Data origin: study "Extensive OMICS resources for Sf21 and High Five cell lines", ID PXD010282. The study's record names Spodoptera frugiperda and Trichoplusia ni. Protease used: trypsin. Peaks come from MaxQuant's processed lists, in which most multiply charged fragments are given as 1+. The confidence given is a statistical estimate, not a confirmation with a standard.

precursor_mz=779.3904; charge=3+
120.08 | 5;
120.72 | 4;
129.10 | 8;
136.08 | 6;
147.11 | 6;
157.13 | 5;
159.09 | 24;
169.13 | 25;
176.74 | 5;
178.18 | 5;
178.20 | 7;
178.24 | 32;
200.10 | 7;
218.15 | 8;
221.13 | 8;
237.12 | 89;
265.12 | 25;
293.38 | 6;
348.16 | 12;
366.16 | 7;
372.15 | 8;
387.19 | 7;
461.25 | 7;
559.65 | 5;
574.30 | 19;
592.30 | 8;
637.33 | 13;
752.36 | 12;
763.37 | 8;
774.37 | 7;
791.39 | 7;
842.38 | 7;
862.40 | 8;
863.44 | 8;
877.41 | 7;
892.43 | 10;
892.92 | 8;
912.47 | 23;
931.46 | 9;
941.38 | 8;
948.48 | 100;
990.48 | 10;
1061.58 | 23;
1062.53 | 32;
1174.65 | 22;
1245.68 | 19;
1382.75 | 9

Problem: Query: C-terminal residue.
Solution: It is arginine (R).

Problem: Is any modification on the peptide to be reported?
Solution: Nope.

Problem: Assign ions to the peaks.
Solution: 120.08 [imm F] | 136.08 [imm Y] | 237.12 [a2] | 265.12 [b2] | 348.16 [b3-18] | 366.16 [b3] | 637.33 [y5] | 752.36 [y6] | 912.47 [y16^2+] | 931.46 [y8-17] | 948.48 [y8] | 1061.58 [y9] | 1174.65 [y10] | 1245.68 [y11] | 1382.75 [y12]

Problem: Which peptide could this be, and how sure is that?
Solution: TYTFPNTEHALLPVDVEAYR
Reliability: very strong
Other contenders: n/a

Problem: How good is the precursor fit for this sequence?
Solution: A theoretical m/z of 779.3901 puts the error at +0.4 ppm.

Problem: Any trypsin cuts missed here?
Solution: None.

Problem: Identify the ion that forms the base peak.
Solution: The signal at m/z 948.48 is annotated y8: the last 8 residues (PVDVEAYR), charge 1+.